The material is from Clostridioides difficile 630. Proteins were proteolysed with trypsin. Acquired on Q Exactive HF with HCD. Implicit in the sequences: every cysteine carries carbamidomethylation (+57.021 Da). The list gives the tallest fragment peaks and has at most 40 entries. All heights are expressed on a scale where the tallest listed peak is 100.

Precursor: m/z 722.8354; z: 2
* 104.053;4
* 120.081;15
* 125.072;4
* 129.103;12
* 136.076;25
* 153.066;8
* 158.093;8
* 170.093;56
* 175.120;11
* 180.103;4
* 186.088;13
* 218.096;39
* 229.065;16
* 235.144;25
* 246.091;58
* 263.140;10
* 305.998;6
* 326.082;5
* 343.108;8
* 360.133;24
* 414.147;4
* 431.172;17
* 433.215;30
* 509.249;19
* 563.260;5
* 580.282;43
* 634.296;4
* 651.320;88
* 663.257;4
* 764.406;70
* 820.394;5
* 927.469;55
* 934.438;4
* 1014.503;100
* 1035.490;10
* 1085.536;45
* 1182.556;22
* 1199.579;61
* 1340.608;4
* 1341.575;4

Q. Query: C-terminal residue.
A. Arginine, i.e. R.

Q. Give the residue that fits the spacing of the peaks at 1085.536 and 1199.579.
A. Peak-to-peak difference 114.043; matches asparagine (N), residue mass 114.043.

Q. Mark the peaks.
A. 175.120 = y1, 433.215 = y4, 580.282 = y5, 651.320 = y6, 764.406 = y7, 927.469 = y8, 1014.503 = y9, 1085.536 = y10, 1199.579 = y11, 246.091 = b2, 360.133 = b3, 431.172 = b4, 158.093 = y1-NH3, 563.260 = y5-NH3, 634.296 = y6-NH3, 1182.556 = y11-NH3, 229.065 = b2-NH3, 343.108 = b3-NH3, 414.147 = b4-NH3, 663.257 = b6-H2O, 218.096 = a2, 186.088 = internal NA, 104.053 = immonium M, 120.081 = immonium F, 136.076 = immonium Y

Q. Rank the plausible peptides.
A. NMNASYIAFGNSR
ID confidence: 99%

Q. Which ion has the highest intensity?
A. The signal at m/z 1014.503 is annotated y9: the last 9 residues (SYIAFGNSR), charge 1+.

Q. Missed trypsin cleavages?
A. No site was missed.

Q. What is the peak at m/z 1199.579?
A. You are looking at y11 at m/z 1199.579, which corresponds to the last 11 residues (NASYIAFGNSR), charge 1+.

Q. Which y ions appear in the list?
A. y1, y4, y5, y6, y7, y8, y9, y10 and y11.